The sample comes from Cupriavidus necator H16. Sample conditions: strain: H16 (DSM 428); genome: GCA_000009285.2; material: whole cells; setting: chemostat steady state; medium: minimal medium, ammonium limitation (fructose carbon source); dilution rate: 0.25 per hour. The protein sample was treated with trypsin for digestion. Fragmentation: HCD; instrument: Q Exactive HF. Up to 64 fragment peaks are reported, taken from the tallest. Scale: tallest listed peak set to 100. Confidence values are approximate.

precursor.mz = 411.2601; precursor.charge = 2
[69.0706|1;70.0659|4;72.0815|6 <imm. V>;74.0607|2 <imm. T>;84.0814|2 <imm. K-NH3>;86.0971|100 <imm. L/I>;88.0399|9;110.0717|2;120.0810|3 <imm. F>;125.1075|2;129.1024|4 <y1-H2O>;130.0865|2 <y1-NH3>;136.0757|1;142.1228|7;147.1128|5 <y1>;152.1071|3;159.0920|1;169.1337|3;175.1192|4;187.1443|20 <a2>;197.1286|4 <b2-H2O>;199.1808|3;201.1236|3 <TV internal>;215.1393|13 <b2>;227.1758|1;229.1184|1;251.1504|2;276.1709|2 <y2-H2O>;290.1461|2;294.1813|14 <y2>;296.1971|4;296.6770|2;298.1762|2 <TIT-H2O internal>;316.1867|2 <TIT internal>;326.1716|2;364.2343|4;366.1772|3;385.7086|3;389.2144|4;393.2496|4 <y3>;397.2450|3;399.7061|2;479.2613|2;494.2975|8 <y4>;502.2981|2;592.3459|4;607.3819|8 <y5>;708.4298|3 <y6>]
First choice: LTITVFK
Estimated probability: 0.99
Modifications: none; Matched intensity: 72%; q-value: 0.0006; Observed mass: 820.506 Da; Specificity: one end was not made by the enzyme